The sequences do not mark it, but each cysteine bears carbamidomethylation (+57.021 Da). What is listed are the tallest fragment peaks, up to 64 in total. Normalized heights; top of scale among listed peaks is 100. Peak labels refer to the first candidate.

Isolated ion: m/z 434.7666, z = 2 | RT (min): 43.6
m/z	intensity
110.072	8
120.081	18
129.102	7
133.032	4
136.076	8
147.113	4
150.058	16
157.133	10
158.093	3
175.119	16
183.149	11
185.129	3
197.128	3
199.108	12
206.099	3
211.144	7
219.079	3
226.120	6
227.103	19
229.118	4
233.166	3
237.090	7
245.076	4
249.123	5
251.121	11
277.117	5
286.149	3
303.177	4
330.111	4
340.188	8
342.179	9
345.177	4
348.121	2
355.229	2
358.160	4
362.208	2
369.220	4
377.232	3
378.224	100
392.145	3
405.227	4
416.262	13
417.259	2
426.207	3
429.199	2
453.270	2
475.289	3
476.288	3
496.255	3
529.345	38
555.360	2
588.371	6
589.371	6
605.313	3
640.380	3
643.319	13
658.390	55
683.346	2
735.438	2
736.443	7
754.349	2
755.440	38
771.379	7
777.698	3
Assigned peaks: 158.093 (y1-NH3), 175.119 (y1), 183.149 (a2), 199.108 (int PE-CO), 211.144 (b2), 227.103 (int PE), 286.149 (y2-NH3), 303.177 (y2), 340.188 (b3), 369.220 (y6-H2O²⁺), 378.224 (y6²⁺), 416.262 (y3), 453.270 (b4), 529.345 (y4), 640.380 (y5-H2O), 658.390 (y5), 755.440 (y6)
Putative IDs:
#1 LPELLQR 99%
Modified residues: none | Elemental formula: C39H69N11O11 | Taxon: Mus musculus | Measured neutral mass: 867.519 Da | Termini: one end was not made by the enzyme | Order taken from the database: none

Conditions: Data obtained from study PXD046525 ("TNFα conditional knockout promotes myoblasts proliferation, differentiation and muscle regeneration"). The sample under study is from Mus musculus. Recorded for this sample: material: primary myoblasts; genotype: floxed control (Tnf flox); time: 2 days differentiation; extract: cytoplasmic protein fraction. Enzymatic digestion was performed using trypsin. The instrument in this experiment was Orbitrap Exploris 480; ions were fragmented by HCD.